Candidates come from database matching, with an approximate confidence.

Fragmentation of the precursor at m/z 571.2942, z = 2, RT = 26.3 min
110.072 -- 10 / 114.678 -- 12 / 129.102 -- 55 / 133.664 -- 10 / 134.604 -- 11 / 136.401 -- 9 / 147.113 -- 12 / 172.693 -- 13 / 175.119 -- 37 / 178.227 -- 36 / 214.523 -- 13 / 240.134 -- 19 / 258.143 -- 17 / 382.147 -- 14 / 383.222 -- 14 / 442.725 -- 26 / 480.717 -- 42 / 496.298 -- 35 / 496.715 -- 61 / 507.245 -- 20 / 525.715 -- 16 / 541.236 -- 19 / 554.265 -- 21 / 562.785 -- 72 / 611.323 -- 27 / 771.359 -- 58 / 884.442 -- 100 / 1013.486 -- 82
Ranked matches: {"KELC[Carbamidomethyl]DIAHR": "confident, 99%"}
PTMs: carbamidomethylation on C4
Elemental formula: C47H80N16O15S
Calculated monoisotopic mass: 1140.5710 Da
Precursor mass error: +2.5 ppm
Bond coverage: 7 of 8
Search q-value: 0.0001
Neutral mass: 1140.574 Da
Fragment ions: Imm-H (110.072) | y1 (175.119) | b2-H2O (240.134) | b2 (258.143) | y3 (383.222) | y7(2+) (442.725) | y4 (496.298) | y8(2+) (507.245) | precursor-NH3(2+) (562.785) | y5 (611.323) | y6 (771.359) | y7 (884.442) | y8 (1013.486)

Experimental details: Cleaved with trypsin. Precursors were fragmented using HCD; instrument: Orbitrap Fusion Lumos.